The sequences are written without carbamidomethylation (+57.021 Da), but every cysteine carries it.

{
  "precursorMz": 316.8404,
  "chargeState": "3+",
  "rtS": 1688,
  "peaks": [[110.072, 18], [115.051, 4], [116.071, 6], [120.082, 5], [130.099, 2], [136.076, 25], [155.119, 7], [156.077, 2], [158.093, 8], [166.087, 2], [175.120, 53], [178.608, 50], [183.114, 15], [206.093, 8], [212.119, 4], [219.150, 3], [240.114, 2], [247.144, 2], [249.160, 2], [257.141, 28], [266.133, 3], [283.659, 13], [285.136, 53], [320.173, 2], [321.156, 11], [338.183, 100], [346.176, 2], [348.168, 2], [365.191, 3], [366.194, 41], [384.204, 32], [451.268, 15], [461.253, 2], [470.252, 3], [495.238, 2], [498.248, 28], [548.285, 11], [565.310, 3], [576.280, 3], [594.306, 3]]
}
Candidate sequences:
* HFVNLYR - 0.99
PTMs: none; Calculated mass: 947.4977 Da; Precursor error: +1.7 ppm; Intensity explained: 77%; Bonds covered: 5 of 6; Measured neutral mass: 947.499 Da; Residues the ladder does not order: H1-F2
Peaks accounted for: 338.18 y2, 175.12 y1, 285.14 b2, 366.19 b3-H2O, 384.20 b3, 257.14 a2, 498.25 b4, 136.08 imm(Y), 110.07 imm(H), 451.27 y3, 321.16 y2-NH3, 548.29 y4-NH3, 158.09 y1-NH3, 120.08 imm(F), 594.31 b5-NH3, 470.25 a4, 219.15 int. FV-CO, 565.31 y4, 247.14 int. FV, 320.17 y2-H2O

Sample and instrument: The analysed material came from Homo sapiens. The enzyme used for digestion was trypsin. The method of fragmentation was HCD.